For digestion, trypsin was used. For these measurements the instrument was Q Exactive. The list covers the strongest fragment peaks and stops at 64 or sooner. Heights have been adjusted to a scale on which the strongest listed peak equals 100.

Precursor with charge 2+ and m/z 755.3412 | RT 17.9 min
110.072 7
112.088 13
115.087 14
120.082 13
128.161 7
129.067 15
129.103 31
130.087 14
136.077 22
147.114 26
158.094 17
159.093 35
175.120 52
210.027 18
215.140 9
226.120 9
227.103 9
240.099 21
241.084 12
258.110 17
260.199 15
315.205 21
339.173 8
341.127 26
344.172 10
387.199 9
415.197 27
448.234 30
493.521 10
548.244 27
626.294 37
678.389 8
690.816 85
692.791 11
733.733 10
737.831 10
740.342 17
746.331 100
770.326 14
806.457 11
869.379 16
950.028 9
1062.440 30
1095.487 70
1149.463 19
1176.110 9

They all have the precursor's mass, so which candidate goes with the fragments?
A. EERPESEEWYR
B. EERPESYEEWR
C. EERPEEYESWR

Candidate C. Matches among the b and y ions: 7 for A, 8 for B and 12 for C.

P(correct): 0.99
Peaks accounted for: 112.088 immonium R-NH3 | 136.077 immonium Y | 158.094 y1-NH3 | 159.093 immonium W | 175.120 y1 | 227.103 int. PE | 241.084 b2-H2O | 344.172 y2-NH3 | 387.199 a3 | 415.197 b3 | 448.234 y3 | 548.244 y8^2 | 626.294 y9^2 | 690.816 y10^2 | 740.342 y5 | 746.331 precursor-H2O^2 | 770.326 b6 | 869.379 y6 | 1062.440 b8 | 1095.487 y8 | 1149.463 b9